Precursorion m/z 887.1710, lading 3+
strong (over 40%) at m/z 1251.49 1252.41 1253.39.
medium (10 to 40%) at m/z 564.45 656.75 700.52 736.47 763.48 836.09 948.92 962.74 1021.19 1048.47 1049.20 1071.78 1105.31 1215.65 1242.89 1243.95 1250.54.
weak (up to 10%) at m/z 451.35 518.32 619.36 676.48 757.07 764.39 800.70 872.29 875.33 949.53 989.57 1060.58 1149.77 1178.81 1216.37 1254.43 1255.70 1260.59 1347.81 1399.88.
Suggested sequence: [+304.2071]-GGVTGSPEASISGSK[+304.2071]GDLK[+304.2071]
Estimated confidence: 0.99
Other contenders: n/a
Monoisotopic mass: 2658.5010 Da
Intensity explained: 43%
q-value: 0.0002
Species: Homo sapiens
Order not fixed by the main ion series: G2-V3, P7-E8, S14-K15, G16-D17
Ions assigned: y1 451.35; b3 518.32; y2 564.45; b4 619.36; b5 676.48; y8++ 700.52; y4 736.47; y9++ 757.07; b6 763.48; b6 13C 764.39; y10++ 800.70; y11++ 836.09; y13++ 948.92; b15++ 962.74; b8 989.57; y15++ 1021.19; b17++ 1048.47; b9 1060.58; y16++ 1071.78; b18++ 1105.31; y18++ 1149.77; y6 1255.70; b11 1260.59; b12 1347.81; y8 1399.88

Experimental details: Taxon: Homo sapiens. Biotin labeling (500 µM, 1 h), streptavidin pulldown, on-bead trypsin digestion, TMT10plex labeling, high-pH reversed-phase fractionation into 8 fractions; nano-LC C18 on Orbitrap Fusion with multinotch SPS-MS3; Proteome Discoverer 2.4. Recorded for this sample: strain: HEK293A; material: cells; extract: streptavidin pulldown of biotinylated proteins; multiplexed conditions: Galphaq(Q209L)-TurboID, Galphaq(wild type)-TurboID, TurboID-CaaX control. The proteins had been digested by trypsin. Instrument used: Orbitrap Fusion. Fragmentation used: CID. Fragments were measured at unit resolution, so match them within 0.5 m/z.